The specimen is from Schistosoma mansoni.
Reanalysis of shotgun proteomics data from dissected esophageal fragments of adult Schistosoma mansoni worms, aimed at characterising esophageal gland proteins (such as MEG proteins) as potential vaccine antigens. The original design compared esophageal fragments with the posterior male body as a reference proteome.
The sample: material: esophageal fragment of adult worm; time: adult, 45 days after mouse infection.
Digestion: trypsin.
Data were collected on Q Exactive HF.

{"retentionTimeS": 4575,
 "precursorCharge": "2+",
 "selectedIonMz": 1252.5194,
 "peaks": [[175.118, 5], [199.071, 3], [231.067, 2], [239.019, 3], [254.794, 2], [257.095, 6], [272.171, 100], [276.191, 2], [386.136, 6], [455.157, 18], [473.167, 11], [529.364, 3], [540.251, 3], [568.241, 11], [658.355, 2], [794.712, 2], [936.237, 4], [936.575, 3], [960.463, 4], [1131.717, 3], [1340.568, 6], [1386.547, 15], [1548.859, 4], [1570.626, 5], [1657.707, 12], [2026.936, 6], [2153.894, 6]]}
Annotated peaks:
175.118 y1 +R
272.171 y2 +P
1340.568 y12
1657.707 y15 +PGY
257.095 b2 +C(+39.99)L
386.136 b3 +E
473.167 b4 +S
455.157 b4-18
568.241 b5-18
Assignment: C(+39.99)LESIC(+57.02)TPGYC(+57.02)GYGGVC(+57.02)TVDPR (prob. 0.40)